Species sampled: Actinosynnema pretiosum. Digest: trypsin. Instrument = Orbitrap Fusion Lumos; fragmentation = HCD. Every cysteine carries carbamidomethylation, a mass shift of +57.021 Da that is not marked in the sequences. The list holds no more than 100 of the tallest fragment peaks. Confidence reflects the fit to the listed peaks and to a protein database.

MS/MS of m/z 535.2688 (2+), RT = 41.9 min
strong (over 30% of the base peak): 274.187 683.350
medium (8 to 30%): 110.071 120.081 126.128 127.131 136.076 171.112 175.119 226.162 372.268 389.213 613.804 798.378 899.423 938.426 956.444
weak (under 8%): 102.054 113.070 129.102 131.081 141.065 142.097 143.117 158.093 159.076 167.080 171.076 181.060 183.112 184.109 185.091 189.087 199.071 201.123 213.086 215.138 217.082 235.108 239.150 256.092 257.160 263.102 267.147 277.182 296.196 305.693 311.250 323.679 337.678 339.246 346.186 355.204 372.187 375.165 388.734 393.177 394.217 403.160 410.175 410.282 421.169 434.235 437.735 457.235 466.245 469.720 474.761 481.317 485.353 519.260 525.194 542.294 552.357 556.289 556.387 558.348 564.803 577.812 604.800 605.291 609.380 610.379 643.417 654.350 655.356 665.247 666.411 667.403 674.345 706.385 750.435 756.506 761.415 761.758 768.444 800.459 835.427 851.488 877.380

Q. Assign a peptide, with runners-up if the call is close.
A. LGTDFFDVR (99%)

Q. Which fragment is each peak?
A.
120.081: F immonium
131.081: int(GT-CO)
141.065: int(GT-H2O)
143.117: a2+
158.093: y1-NH3+
159.076: int(GT)
171.112: b2+
175.119: y1+
189.087: int(TD-CO)
199.071: int(TD-H2O)
217.082: int(TD)
235.108: int(DF-CO)
257.160: y2-NH3+
263.102: int(DF)
274.187: y2+
372.187: y3-NH3+
389.213: y3+
421.169: int(GTDF)
469.720: y8-H2O++
519.260: y4-NH3+
525.194: int(DFFD)
683.350: y5+
798.378: y6+
899.423: y7+
938.426: y8-H2O+
956.444: y8+

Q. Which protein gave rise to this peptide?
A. UDP-galactopyranose mutase (glf, A0AA45L229), residues 219 to 227.

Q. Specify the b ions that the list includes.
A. b2.

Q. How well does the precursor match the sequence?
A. Referenced to the computed m/z of 535.2693, the error is -0.9 ppm.